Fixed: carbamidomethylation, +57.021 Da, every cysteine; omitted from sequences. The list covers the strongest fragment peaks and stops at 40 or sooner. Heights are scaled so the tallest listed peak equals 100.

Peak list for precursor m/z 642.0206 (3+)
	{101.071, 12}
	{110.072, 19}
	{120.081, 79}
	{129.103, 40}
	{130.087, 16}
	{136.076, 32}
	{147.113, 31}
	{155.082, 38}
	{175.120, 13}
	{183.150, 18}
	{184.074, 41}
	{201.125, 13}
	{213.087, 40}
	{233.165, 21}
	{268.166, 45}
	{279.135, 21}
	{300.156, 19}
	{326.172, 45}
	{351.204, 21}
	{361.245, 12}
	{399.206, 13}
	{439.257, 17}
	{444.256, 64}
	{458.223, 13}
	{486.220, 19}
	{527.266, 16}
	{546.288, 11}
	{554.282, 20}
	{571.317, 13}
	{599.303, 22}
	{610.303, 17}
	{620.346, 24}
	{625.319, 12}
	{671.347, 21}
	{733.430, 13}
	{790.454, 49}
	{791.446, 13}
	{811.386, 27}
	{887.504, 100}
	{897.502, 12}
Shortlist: {"LGEDALPDLIPGLMQTLK": "99%"}
Intensity explained: 56%
From protein: eIF-2-alpha kinase activator GCN1 (NCU05803, Q7S5P0)
Taxon: Neurospora crassa
Precursor neutral mass: 1923.040 Da
Peak assignments:
101.071  imm(Q)
129.103  y1-H2O
130.087  y1-NH3
147.113  y1
268.166  int(IPG)
300.156  b3
326.172  int(LPD)
361.245  y3
399.206  int(PGLM)
439.257  int(LPDL)
444.256  y8 2+
458.223  a5
486.220  b5
527.266  int(PGLMQ)
599.303  b6
620.346  y5
733.430  y6
790.454  y7
811.386  b8
887.504  y8

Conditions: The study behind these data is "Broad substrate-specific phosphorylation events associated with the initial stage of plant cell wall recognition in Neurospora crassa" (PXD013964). Sampled organism(s): Neurospora crassa. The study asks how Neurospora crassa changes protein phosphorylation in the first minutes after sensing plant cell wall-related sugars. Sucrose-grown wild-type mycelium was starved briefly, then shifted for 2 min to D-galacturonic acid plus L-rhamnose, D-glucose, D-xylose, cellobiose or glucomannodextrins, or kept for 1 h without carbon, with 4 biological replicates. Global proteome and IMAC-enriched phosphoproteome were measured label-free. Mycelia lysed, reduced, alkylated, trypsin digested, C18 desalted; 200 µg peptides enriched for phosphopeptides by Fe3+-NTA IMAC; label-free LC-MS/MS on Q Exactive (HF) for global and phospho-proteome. Sample details: strain: FGSC 2489; genotype: wild type; medium: Vogel's salts, pre-grown on 2% sucrose; treatment: cellobiose; dose: 0.5%; time: 2 minute. The proteins underwent trypsin digestion.